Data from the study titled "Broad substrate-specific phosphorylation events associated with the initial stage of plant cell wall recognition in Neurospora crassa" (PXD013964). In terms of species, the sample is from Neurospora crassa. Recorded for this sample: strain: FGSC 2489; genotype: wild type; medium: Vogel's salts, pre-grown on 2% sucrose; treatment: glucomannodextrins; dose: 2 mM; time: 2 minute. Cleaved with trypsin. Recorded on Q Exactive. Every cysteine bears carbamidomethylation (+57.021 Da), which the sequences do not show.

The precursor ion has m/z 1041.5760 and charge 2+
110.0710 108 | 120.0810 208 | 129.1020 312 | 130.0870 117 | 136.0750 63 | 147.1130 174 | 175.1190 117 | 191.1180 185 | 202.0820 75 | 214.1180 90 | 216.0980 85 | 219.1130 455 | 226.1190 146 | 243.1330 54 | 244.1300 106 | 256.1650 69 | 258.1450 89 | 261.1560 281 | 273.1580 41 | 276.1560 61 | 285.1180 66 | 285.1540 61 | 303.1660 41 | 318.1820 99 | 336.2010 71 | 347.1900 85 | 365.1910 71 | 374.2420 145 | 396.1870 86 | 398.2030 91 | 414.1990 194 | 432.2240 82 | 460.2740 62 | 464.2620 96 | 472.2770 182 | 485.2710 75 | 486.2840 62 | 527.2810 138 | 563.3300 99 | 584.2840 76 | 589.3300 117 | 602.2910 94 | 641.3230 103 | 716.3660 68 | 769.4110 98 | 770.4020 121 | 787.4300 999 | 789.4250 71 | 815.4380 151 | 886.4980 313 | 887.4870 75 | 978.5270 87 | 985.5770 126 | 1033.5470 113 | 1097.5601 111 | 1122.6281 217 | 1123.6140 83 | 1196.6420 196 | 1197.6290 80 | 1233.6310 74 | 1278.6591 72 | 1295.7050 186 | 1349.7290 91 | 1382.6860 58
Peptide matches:
1. FAVNSTIVQHVVPTSQLNK: 99%
Modified residues: none; Calculated monoisotopic mass: 2081.1269 Da; Matched intensity: 70%; Backbone bonds with an ion: 11 of 18; Measured neutral mass: 2081.137 Da
Labelled peaks: 787.4300 y7 | 219.1130 b2 | 886.4980 y8 | 129.1020 y1-H2O | 261.1560 y2 | 1122.6281 y10 | 120.0810 imm(F) | 1196.6420 b11 | 414.1990 int. PTSQ | 1295.7050 b12 | 191.1180 a2 | 147.1130 y1 | 815.4380 b8-NH3 | 374.2420 y3 | 527.2810 int. PTSQL | 985.5770 y9 | 770.4020 y7-NH3 | 130.0870 y1-NH3 | 589.3300 y5 | 110.0710 imm(H) | 244.1300 y2-NH3 | 641.3230 int. PTSQLN | 318.1820 b3 | 464.2620 int. VQHV | 602.2910 b6-H2O | 214.1180 int. VN | 216.0980 int. SQ | 432.2240 b4 | 202.0820 int. NS | 485.2710 y4-NH3 | 336.2010 int. HVV | 365.1910 int. VQH | 716.3660 b7-NH3 | 285.1540 int. AVN